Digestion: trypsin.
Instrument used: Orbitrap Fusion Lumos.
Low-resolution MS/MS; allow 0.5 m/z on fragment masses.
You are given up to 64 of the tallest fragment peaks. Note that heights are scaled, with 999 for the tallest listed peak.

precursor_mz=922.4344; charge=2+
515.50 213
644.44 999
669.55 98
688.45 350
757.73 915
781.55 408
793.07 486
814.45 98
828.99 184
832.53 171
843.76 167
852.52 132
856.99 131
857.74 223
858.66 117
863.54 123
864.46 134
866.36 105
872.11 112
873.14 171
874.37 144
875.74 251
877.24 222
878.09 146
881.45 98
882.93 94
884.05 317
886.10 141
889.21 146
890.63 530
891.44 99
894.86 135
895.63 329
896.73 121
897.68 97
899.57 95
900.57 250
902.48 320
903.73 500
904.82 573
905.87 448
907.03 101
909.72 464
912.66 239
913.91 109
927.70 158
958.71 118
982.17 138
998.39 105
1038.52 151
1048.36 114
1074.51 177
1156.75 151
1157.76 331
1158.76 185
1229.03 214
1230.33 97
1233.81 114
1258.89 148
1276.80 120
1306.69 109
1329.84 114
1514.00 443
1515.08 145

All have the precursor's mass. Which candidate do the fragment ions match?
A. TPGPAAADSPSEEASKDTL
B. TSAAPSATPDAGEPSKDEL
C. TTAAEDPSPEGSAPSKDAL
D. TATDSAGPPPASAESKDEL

B fits best. A count of matched b and y ions gives 2 for A, 13 for B, 3 for C and 4 for D.

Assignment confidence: secure
Fragment annotation:
y(6)+: 688.45
y(11)+: 1157.76
y(12)+ +T: 1258.89
y(13)+ +A: 1329.84
y(15)+ +PS: 1514.00
y(15)++: 757.73
y(16)++ +A: 793.07
y(18)++ +SA: 872.11
b(6)+: 515.50
b(10)+: 899.57
b(13)+ +AGE: 1156.75
y(9)-H2O+: 927.70
b(8)-H2O+: 669.55
b(10)-H2O+: 881.45
parent-H2O++: 913.91
y(11)+ iso1: 1158.76
y(15)+ iso1: 1515.08